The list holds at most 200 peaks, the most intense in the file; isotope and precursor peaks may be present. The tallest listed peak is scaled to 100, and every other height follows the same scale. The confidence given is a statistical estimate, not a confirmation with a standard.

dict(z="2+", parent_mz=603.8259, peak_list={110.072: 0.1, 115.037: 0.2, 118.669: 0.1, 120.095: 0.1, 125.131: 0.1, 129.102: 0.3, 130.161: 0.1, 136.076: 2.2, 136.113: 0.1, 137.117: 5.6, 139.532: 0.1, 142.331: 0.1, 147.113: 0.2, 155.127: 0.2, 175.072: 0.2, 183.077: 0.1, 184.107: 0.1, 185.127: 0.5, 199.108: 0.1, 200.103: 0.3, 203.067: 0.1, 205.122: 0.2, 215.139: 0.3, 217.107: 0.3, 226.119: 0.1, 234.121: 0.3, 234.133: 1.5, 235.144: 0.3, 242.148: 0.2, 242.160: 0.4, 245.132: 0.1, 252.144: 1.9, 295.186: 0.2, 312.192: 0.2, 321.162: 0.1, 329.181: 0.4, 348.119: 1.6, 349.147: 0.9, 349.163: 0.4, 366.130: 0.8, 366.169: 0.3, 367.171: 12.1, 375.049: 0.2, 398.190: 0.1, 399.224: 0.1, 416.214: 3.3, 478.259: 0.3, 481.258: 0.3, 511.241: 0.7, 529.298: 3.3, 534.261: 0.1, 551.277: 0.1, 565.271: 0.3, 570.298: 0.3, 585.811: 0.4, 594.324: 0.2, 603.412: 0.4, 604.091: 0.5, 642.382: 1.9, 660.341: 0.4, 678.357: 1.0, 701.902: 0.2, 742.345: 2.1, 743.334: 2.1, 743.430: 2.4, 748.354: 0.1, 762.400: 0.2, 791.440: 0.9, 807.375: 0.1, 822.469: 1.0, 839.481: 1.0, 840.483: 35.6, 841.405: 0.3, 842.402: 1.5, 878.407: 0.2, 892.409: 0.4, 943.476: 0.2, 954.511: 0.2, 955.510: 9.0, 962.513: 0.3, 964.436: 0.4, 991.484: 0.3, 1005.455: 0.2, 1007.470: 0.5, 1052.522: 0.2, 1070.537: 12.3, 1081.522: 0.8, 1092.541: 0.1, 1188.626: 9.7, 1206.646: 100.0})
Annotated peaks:
ion	m/z
p	1206.646
y8	840.483
y10	1070.537
b3	367.171
y9	955.510
y5	529.298
y4	416.214
y7	743.430
b2	252.144
y6	642.382
b2-H2O	234.133
b6	678.357
y8-H2O	822.469
b7	791.440
y1	185.127
y3	329.181
b6-H2O	660.341
b3-H2O	349.163
int TL	215.139
y9^2+	478.259
b5	565.271
y10-H2O	1052.522
int PTL	312.192
y2	242.148
int SS	175.072
int PT	199.108
Call: K(+8.01)DDPTLLSSGR(+10.01)
ID confidence: 0.99
Other candidates: nothing close
Mass error: +0.1 ppm | Cleavages seen: 10 of 10 | Source protein: Protein-L-isoaspartate(D-aspartate) O-methyltransferase (PCMT1, P22061) | Residues: 125-135 | Taxon: Homo sapiens | Order not fixed by the main ion series: none

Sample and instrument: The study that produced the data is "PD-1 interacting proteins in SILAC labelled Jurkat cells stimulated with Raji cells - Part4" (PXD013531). The sample derives from Homo sapiens. Conditions of this sample: strain: Jurkat T cells with heavy-labelled Raji B cells; material: PD-1-OST affinity-purified complexes from cell lysate; extract: Strep-Tactin affinity purification. Proteins were digested with trypsin. The peptides were measured on Orbitrap Fusion Lumos. Multiply charged fragments may be listed at their singly charged m/z, since the data were charge-deconvoluted.